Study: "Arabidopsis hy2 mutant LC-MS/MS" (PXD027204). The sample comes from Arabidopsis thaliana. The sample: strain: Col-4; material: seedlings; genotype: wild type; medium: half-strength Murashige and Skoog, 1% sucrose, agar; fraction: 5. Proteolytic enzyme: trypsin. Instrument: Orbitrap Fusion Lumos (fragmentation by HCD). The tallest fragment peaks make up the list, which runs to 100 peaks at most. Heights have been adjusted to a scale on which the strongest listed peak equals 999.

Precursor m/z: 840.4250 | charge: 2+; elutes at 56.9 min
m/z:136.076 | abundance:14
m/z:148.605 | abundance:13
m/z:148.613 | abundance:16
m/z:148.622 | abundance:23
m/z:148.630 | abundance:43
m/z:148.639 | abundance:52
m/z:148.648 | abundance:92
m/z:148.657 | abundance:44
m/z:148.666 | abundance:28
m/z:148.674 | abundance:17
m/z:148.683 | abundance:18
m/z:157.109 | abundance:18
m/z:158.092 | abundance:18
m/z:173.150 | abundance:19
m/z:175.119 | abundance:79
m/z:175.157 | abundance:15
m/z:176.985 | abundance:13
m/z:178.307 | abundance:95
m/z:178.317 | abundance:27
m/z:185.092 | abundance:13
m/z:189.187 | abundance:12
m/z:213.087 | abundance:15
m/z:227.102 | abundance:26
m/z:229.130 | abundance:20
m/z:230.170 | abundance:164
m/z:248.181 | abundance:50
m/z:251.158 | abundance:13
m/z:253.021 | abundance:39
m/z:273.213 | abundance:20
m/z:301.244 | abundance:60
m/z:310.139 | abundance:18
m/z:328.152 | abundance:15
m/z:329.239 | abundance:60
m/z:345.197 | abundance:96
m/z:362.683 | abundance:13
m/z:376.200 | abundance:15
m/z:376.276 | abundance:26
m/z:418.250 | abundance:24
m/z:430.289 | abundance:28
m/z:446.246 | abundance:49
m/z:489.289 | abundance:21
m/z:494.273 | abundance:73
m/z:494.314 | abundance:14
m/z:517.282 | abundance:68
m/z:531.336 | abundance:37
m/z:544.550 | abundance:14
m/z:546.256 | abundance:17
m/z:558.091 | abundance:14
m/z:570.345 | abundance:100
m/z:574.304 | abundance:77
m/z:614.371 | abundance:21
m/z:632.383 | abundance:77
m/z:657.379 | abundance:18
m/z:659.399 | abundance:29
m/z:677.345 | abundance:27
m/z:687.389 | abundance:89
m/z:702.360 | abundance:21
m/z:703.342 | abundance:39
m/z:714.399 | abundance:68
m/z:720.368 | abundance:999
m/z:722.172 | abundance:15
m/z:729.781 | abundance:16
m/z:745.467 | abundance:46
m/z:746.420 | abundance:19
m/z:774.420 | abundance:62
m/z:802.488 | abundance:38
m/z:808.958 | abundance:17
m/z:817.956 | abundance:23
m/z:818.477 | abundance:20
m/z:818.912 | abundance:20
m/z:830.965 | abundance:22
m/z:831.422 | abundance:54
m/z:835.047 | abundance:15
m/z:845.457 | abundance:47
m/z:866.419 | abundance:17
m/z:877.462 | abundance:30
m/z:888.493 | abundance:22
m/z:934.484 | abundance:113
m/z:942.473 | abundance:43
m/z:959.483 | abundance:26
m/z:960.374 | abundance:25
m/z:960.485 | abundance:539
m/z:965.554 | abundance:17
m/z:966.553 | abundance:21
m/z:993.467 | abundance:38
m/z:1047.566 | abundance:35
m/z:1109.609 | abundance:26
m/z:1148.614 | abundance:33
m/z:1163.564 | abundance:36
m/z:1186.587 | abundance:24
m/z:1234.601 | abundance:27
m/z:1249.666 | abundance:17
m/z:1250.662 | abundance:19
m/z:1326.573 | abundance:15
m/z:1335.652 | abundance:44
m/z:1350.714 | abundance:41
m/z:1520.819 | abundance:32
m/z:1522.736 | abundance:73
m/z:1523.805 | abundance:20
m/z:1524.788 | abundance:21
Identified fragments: 157.109 -> y1-H2O | 158.092 -> y1-NH3 | 175.119 -> y1 | 185.092 -> internal DP-CO | 213.087 -> internal DP | 227.102 -> internal PE | 229.130 -> y2-NH3 | 230.170 -> tag ion | 310.139 -> internal PET-H2O | 328.152 -> internal PET | 345.197 -> b1 | 376.200 -> y3-NH3 | 418.250 -> a2 | 446.246 -> b2 | 489.289 -> a3 | 494.273 -> y4 | 517.282 -> b3 | 546.256 -> internal PETFA | 574.304 -> b4 | 687.389 -> b5 | 702.360 -> y6-H2O | 703.342 -> y6-NH3 | 720.368 -> y6 | 746.420 -> a6 | 774.420 -> b6 | 831.422 -> p-H2O^2 | 845.457 -> b7 | 942.473 -> b8-H2O | 960.485 -> b8 | 993.467 -> y9 | 1163.564 -> y11 | 1186.587 -> b10 | 1234.601 -> y12 | 1335.652 -> y13
Best hit: [+229.1629]-DTAGLSADPETFAR (confidence 99%)
Mass error: -0.6 ppm | Explained intensity: 58% | Bonds covered: 10 of 13 | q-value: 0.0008 | Order taken from the database: P9-E10, T11-A13